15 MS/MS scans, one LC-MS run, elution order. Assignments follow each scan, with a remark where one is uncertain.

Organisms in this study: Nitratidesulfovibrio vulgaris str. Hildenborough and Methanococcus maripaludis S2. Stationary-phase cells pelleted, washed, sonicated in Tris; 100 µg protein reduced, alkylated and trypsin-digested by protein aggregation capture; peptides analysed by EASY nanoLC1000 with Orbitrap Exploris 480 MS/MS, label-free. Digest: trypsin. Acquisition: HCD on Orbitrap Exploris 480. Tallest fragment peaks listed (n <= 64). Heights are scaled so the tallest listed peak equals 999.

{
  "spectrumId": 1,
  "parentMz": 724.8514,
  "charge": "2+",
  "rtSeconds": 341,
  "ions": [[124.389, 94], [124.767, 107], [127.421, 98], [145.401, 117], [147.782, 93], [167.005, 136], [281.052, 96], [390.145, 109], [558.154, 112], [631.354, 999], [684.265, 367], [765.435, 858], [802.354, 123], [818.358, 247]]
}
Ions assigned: -
Suggested sequence: none found

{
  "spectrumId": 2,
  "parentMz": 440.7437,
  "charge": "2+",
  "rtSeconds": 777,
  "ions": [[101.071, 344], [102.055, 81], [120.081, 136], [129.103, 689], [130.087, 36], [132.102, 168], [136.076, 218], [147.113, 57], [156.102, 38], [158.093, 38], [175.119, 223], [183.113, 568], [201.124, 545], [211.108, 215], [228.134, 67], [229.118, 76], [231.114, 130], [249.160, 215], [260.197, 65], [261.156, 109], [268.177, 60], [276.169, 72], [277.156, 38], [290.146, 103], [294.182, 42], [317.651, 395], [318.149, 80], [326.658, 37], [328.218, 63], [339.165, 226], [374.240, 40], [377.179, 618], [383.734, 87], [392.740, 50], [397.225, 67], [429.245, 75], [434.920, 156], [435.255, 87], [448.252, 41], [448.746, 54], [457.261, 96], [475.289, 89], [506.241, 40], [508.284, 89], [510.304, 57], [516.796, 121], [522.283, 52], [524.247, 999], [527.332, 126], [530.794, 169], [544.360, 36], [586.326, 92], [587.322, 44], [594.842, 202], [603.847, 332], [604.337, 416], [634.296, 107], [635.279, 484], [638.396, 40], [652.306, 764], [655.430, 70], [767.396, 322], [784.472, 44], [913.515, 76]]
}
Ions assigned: 147.113 is y(1)+ +K, 261.156 is y(2)+ +N, 374.240 is y(3)+ +L, 475.289 is y(4)+ +T, 604.337 is y(5)+ +E, 767.396 is y(6)+ +Y, 277.156 is b(2)+ +IY, 129.103 is y(1)-H2O+, 130.087 is y(1)-NH3+, 586.326 is y(5)-H2O+, 249.160 is a(2)+, 102.055 is E immonium, 136.076 is Y immonium
Suggested sequence: IYETLNK
Estimated confidence: about even
Also possible: IYETINK [about even]
I/L variants: identical fragment masses.

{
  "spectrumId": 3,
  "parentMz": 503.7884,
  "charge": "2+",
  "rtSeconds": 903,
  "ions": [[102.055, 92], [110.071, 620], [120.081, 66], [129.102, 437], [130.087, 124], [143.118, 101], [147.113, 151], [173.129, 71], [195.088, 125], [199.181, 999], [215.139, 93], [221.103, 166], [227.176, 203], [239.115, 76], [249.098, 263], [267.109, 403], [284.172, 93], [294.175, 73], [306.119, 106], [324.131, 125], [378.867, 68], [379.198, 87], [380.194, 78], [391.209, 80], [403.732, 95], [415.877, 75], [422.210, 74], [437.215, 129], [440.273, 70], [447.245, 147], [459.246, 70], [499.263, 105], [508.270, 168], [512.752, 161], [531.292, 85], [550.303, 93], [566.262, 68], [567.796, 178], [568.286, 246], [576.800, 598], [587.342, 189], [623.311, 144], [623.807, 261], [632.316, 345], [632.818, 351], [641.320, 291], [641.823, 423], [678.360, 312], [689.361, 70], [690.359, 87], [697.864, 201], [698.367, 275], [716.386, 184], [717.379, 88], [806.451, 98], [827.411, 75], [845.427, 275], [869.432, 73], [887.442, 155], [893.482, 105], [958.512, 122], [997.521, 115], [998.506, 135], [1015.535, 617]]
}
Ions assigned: 531.292 is y(4)+, 678.360 is y(5)+ +F, 806.451 is y(6)+ +K, 403.732 is y(6)++, 893.482 is y(7)+ +S, 447.245 is y(7)++, 173.129 is a(2)+, 102.055 is E immonium, 120.081 is F immonium
Suggested sequence: ISKFELNR
Estimated confidence: more likely than not
Likely also present: LIEHGLEEFRHK/3 at m/z 503.27, with 147.113 is y(1)+, 227.176 is b(2)+, 284.172 is y(2)+, 440.273 is y(3)+, 550.303 is b(5)+, 587.342 is y(4)+, 716.386 is y(5)+, 845.427 is y(6)+, 958.512 is y(7)+, 1015.535 is y(8)+

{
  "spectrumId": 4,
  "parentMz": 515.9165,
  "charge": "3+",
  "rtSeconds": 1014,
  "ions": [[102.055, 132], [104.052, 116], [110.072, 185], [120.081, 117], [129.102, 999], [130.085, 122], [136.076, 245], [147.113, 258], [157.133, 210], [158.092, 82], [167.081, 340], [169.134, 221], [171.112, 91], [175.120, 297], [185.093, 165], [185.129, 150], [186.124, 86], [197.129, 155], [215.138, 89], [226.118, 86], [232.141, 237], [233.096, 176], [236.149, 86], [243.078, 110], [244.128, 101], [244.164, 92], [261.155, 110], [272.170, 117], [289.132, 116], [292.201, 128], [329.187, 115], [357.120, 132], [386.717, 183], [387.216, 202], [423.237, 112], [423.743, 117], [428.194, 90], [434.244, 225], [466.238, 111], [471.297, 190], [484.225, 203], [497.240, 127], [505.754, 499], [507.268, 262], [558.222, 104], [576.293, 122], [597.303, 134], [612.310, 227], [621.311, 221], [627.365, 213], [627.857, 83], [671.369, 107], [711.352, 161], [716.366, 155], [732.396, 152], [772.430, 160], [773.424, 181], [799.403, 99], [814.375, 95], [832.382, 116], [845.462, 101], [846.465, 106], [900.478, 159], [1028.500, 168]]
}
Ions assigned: -
Suggested sequence: unassigned

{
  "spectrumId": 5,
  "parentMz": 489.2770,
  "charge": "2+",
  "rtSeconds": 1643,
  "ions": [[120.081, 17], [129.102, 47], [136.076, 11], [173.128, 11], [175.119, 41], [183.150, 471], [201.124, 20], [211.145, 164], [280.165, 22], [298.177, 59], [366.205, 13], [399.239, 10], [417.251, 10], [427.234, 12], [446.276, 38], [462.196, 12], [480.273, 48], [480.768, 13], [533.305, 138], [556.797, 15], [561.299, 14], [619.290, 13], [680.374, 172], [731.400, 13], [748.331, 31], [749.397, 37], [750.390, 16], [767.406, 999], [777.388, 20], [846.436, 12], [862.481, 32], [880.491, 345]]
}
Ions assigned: 175.119 is y(1)+ +R, 767.406 is y(7)+, 880.491 is y(8)+ +L, 211.145 is b(2)+ +PL, 749.397 is y(7)-H2O+, 750.390 is y(7)-NH3+, 862.481 is y(8)-H2O+, 183.150 is a(2)+, 480.273 is precursor-H2O++, 480.768 is precursor-NH3++, 136.076 is Y immonium
Suggested sequence: PLVATYSAR
Estimated confidence: about even

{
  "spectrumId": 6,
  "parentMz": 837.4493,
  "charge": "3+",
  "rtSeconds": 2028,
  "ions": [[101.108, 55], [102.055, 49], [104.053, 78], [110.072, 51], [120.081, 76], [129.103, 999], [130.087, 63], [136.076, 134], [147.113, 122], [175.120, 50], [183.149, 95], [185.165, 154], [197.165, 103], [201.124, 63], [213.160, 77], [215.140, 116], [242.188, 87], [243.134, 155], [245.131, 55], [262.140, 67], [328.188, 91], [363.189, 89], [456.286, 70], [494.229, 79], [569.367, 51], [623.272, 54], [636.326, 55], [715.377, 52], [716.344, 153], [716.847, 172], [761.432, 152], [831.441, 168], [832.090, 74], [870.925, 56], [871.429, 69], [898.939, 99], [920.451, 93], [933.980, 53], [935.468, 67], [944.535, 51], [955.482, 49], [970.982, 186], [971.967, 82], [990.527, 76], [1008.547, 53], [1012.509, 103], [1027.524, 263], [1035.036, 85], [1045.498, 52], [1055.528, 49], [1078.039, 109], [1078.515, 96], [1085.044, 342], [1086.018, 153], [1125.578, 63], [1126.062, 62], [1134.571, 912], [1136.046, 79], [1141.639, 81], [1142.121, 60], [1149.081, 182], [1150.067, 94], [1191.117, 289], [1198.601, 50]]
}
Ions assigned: -
Suggested sequence: no peptide assigned

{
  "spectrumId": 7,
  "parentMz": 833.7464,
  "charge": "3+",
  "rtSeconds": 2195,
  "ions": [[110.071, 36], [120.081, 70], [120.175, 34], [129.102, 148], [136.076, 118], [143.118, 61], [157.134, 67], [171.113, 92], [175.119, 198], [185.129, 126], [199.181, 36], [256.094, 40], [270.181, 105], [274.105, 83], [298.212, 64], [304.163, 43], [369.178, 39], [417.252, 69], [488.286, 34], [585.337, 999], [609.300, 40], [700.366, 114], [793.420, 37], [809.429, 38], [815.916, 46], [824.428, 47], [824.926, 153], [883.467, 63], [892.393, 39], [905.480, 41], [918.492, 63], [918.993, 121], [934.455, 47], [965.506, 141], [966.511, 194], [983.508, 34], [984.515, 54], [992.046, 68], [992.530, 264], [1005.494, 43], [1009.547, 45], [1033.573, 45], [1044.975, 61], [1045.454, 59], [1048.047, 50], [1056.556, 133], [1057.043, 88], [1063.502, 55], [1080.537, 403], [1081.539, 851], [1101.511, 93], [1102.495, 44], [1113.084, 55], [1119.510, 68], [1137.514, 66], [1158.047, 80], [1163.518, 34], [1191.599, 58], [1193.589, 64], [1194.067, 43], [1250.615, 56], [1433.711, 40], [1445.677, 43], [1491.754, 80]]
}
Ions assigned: -
Suggested sequence: none found

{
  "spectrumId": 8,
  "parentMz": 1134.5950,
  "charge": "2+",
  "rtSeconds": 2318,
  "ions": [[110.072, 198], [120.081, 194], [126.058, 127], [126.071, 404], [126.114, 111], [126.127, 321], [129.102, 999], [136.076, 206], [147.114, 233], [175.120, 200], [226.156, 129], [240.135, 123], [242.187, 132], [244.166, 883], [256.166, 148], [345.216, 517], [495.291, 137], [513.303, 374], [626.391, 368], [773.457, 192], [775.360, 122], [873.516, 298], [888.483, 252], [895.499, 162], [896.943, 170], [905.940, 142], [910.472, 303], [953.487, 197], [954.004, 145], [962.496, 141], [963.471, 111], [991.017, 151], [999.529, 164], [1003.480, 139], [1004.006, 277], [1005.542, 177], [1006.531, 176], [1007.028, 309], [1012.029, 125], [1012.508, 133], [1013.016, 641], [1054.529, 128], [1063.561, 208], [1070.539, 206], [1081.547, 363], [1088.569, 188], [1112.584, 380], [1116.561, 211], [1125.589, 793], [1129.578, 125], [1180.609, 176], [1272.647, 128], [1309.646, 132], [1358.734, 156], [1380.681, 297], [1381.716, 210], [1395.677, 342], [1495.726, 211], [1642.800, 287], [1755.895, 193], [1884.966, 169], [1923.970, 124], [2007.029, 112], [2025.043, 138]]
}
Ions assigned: -
Suggested sequence: no confident match

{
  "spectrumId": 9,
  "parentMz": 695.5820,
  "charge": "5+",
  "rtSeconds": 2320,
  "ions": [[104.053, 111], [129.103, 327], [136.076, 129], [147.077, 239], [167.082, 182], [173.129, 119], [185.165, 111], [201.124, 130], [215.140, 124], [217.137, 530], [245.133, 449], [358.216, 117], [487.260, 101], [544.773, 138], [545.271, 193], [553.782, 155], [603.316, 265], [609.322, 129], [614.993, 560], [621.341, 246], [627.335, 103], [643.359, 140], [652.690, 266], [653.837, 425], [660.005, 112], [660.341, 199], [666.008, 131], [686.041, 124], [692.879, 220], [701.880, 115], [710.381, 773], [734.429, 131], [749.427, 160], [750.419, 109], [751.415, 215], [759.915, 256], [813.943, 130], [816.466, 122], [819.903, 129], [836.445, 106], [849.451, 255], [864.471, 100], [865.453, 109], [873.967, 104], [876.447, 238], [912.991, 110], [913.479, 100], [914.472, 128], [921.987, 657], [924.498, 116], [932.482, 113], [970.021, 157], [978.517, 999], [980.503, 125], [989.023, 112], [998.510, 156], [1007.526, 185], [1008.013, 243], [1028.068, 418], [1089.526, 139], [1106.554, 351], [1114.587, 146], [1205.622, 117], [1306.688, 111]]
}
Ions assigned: -
Suggested sequence: unidentified

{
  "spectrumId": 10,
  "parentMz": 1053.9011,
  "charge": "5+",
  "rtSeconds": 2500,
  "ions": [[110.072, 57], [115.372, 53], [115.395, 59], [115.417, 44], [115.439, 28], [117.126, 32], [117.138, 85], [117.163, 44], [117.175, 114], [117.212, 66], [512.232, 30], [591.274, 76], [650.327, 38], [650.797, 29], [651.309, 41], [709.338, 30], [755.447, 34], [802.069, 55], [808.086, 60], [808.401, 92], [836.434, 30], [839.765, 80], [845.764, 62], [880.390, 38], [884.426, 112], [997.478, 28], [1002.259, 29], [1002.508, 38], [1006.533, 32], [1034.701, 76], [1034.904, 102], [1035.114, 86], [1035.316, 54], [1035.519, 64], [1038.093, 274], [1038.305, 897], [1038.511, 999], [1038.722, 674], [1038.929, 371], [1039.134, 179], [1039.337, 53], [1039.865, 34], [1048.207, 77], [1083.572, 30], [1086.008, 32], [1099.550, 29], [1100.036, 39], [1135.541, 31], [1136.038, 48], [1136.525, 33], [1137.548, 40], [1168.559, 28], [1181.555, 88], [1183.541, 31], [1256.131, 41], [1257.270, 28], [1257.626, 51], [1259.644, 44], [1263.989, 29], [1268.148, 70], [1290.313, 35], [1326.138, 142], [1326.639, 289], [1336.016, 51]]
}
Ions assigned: -
Suggested sequence: no confident match

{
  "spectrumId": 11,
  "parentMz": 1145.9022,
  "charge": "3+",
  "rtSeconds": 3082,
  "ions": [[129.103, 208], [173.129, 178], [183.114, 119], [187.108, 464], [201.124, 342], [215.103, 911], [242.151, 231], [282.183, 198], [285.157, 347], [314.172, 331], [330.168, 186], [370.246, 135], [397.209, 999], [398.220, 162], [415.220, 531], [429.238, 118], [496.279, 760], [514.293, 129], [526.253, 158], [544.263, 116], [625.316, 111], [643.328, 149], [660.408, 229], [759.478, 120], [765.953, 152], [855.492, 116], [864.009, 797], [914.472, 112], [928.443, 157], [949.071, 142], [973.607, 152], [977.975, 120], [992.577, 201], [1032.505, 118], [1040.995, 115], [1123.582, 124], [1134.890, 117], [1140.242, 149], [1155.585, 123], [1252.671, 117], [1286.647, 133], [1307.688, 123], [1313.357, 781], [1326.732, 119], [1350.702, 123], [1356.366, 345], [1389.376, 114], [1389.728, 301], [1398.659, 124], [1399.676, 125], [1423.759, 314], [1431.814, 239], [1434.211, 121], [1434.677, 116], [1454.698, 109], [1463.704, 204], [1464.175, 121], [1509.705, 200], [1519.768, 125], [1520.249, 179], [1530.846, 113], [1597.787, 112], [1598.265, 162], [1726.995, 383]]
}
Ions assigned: -
Suggested sequence: no confident match

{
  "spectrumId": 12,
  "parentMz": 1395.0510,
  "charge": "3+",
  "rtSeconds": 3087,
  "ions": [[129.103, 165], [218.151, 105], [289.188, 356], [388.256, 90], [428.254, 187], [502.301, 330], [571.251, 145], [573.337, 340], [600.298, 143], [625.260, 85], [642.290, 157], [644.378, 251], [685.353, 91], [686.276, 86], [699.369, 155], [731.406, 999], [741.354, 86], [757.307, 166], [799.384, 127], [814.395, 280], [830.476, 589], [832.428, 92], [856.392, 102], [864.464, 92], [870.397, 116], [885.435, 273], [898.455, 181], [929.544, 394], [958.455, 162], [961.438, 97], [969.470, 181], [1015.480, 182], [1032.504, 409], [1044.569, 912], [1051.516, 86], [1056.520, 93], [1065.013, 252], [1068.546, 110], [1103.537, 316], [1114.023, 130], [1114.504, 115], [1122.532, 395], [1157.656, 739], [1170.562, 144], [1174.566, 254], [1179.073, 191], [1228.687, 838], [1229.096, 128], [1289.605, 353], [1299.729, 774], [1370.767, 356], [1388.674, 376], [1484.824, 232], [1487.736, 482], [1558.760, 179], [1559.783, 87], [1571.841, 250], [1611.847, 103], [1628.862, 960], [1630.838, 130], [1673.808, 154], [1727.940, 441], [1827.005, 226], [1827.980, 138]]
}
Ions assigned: -
Suggested sequence: unassigned

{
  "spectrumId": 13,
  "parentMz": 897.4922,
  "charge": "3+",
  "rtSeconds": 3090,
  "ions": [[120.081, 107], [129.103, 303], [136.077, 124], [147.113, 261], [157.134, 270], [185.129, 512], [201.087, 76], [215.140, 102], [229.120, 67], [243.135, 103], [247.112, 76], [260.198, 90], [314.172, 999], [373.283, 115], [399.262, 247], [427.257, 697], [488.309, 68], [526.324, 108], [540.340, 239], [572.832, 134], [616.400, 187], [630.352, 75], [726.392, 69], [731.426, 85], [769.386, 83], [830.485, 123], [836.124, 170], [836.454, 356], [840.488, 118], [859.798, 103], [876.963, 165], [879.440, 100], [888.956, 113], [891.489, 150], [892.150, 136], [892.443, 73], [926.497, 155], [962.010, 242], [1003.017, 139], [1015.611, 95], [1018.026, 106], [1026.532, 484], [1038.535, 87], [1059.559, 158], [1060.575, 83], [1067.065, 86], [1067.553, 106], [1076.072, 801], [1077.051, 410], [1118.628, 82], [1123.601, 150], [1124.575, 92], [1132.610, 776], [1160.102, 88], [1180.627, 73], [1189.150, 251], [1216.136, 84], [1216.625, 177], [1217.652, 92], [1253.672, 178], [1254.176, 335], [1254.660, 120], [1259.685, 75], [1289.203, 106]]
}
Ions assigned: -
Suggested sequence: none found

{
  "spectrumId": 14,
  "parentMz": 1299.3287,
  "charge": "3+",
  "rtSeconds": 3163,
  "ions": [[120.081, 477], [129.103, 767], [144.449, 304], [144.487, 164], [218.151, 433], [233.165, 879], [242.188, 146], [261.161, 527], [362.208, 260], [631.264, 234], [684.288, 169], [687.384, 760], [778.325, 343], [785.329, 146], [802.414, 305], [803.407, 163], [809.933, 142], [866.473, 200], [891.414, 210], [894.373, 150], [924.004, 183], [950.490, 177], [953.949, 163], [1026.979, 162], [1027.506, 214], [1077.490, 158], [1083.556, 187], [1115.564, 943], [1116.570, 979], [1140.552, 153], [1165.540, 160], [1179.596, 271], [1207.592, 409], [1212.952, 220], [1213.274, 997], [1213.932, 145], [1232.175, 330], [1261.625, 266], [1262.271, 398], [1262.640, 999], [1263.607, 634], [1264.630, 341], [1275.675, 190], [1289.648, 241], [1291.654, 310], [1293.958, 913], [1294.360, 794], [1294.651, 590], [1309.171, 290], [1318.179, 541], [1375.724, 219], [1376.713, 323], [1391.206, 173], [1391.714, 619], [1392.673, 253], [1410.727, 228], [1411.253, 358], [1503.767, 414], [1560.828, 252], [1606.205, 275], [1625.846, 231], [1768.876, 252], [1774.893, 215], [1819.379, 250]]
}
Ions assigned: -
Suggested sequence: unassigned

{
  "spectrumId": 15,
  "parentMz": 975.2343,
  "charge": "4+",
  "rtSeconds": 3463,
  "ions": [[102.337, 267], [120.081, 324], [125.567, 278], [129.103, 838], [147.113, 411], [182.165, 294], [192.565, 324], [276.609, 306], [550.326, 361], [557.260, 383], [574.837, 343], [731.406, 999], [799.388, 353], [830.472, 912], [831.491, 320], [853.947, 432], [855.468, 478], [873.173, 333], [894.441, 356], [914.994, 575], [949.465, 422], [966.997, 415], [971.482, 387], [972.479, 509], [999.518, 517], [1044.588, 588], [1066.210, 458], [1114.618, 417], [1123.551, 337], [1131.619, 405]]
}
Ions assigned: -
Suggested sequence: unidentified